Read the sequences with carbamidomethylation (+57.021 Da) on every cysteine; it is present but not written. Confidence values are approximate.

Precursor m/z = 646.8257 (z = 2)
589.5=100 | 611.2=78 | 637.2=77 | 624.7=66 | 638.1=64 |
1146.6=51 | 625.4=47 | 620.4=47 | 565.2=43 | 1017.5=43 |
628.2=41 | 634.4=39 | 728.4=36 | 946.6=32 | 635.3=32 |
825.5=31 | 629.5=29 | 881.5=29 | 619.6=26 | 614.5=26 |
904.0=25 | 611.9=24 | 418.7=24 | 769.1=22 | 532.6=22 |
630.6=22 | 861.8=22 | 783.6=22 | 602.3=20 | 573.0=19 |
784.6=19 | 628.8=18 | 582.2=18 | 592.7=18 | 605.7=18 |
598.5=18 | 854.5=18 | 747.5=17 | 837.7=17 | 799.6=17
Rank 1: DLLDRDAFAEK (firm)
Elemental formula: C56H89N15O20 | Mass error: -3.1 ppm | Bonds covered: 7 of 10 | Protein: Adenylosuccinate synthetase (purA, P29726) | Organism: Bacillus subtilis | Peptide ends: one end was not made by the enzyme | Stretches of unproven order: L2-D4, R5-D6
Peak assignments: y7^2+ (418.7), y5 (565.2), y10^2+ (589.5), b6 (728.4), b7 (799.6), b8 (946.6), b9 (1017.5), b10 (1146.6)

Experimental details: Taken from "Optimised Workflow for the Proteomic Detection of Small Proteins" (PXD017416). The sample was sourced from Bacillus subtilis subsp. subtilis str. 168. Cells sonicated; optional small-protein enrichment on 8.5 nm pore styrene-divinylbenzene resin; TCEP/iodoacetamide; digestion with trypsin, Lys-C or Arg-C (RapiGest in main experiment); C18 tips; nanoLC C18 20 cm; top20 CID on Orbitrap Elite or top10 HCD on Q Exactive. Sample conditions: strain: 168 trp+; material: cells (intracellular proteins); extract: Lys-C digest; method: LTQ Orbitrap Elite, CID. Protease used: trypsin. Fragmentation was done with CID. The fragment scans are low resolution (about ±0.5 m/z).